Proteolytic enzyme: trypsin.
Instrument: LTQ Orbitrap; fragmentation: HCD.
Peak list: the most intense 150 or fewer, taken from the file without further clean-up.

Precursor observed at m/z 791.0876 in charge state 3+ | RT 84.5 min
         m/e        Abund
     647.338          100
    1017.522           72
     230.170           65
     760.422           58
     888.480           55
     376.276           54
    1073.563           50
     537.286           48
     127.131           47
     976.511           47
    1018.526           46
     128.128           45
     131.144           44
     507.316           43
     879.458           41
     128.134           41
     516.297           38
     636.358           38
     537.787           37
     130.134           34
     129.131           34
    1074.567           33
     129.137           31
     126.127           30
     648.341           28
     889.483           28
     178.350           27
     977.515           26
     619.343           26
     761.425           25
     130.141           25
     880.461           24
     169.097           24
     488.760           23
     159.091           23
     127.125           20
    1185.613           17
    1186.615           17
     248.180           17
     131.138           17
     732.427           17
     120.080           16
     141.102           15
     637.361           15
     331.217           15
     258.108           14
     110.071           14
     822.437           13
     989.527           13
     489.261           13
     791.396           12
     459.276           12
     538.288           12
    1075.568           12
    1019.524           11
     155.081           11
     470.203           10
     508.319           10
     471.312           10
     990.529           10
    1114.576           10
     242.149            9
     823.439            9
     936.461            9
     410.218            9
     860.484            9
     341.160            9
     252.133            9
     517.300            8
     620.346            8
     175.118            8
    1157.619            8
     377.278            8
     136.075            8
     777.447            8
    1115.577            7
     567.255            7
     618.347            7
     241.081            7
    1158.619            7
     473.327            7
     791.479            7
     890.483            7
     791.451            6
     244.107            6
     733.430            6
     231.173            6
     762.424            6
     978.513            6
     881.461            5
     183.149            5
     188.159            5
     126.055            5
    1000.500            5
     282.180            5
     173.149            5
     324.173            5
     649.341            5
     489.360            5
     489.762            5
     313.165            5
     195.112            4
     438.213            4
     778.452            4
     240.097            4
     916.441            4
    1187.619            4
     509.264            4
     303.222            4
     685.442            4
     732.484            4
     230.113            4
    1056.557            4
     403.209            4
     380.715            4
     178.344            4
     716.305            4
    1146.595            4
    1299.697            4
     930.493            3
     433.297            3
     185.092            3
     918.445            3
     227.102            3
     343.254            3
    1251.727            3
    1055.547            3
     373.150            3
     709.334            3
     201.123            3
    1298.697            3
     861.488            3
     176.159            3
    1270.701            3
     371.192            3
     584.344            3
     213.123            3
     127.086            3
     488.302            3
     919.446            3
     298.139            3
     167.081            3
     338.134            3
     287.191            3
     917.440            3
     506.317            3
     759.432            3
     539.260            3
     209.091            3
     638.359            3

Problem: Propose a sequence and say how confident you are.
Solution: (tmt)-TQGMIQEPALPPGWEMK(tmt) - 0.99

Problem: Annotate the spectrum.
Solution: 376.276 y1, 507.316 y2, 636.358 y3, 822.437 y4, 879.458 y5, 976.511 y6, 488.760 y6^2, 1073.563 y7, 537.286 y7^2, 331.217 b1, 459.276 b2, 516.297 b3, 647.338 b4, 760.422 b5, 888.480 b6, 1017.522 b7, 1114.576 b8, 1185.613 b9, 1298.697 b10, 618.347 y3-H2O, 403.209 y4-NH3^2, 1055.547 y7-H2O, 1000.500 b7-NH3, 303.222 a1, 488.302 a3, 619.343 a4, 732.427 a5, 860.484 a6, 989.527 a7, 1157.619 a9, 1270.701 a10, 127.086 int PG-CO, 141.102 int PA-CO, 155.081 int PG, 169.097 int PA, 195.112 int PP, 209.091 int EP-H2O, 227.102 int EP, 230.113 int QE-CO, 240.097 int QE-H2O, 242.149 int IQ, 244.107 int GW, 252.133 int PPG, 258.108 int QE, 282.180 int PAL, 298.139 int EPA, 341.160 int PGW, 371.192 int IQE, 373.150 int GWE, 438.213 int PPGW, 470.203 int PGWE, 567.255 int PPGWE, 159.091 imm(W), 230.170 intact tag, 126.127 reporter, 127.125 reporter, 127.131 reporter, 128.128 reporter, 128.134 reporter, 129.131 reporter, 129.137 reporter, 130.134 reporter, 130.141 reporter, 131.138 reporter, 131.144 reporter, 231.173 intact tag isotope, 377.278 y1 isotope, 489.261 y6^2 isotope, 489.762 y6^2 2nd isotope, 508.319 y2 isotope, 517.300 b3 isotope, 537.787 y7^2 isotope, 538.288 y7^2 2nd isotope, 620.346 a4 isotope, 637.361 y3 isotope, 638.359 y3 2nd isotope, 648.341 b4 isotope, 649.341 b4 2nd isotope, 733.430 a5 isotope, 761.425 b5 isotope, 762.424 b5 2nd isotope, 823.439 y4 isotope, 861.488 a6 isotope, 880.461 y5 isotope, 881.461 y5 2nd isotope, 889.483 b6 isotope, 890.483 b6 2nd isotope, 977.515 y6 isotope, 978.513 y6 2nd isotope, 990.529 a7 isotope, 1018.526 b7 isotope, 1019.524 b7 2nd isotope, 1056.557 y7-H2O isotope, 1074.567 y7 isotope, 1075.568 y7 2nd isotope, 1115.577 b8 isotope, 1158.619 a9 isotope, 1186.615 b9 isotope, 1187.619 b9 2nd isotope, 1299.697 b10 isotope

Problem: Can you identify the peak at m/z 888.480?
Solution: Identity of m/z 888.480: b6 - the first 6 residues (TQGMIQ), charge 1+.

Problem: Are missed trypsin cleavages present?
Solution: None were missed.